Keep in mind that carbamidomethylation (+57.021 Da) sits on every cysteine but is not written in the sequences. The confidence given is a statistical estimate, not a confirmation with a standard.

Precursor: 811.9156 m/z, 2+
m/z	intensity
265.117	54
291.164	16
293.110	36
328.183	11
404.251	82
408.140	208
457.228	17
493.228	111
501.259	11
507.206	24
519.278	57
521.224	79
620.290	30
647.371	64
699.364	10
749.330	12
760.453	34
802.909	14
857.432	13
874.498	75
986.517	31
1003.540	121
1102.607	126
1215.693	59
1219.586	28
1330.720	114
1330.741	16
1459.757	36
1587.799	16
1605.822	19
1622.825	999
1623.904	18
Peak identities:
  265.117 a2
  291.164 y3
  293.110 b2
  328.183 int(DIV)
  404.251 y4
  408.140 b3
  457.228 int(EDIV)
  493.228 a4
  519.278 y5
  521.224 b4
  620.290 b5
  647.371 y6
  749.330 b6
  760.453 y7
  802.909 parent-H2O 2+
  874.498 y8
  986.517 y9-NH3
  1003.540 y9
  1102.607 y10
  1215.693 y11
  1219.586 b10
  1330.720 y12
  1459.757 y13
  1622.825 parent
Proposed peptides:
* YEDIVENLKDLGSK - 0.99
Mods: none
Chemical formula: C71H115N17O26
Theoretical neutral mass: 1621.8199 Da
Precursor error: -2.0 ppm
Matched intensity: 95%
Bond coverage: 11 of 13
Species: Caulobacter vibrioides
Order taken from the database: G12-K14

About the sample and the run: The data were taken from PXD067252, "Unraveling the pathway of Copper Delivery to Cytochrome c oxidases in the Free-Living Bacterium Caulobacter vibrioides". Sample organism: Caulobacter vibrioides NA1000. Sample details: strain: NA1000; material: whole cells. Protease for the digest: trypsin. For these measurements the instrument was timsTOF Pro.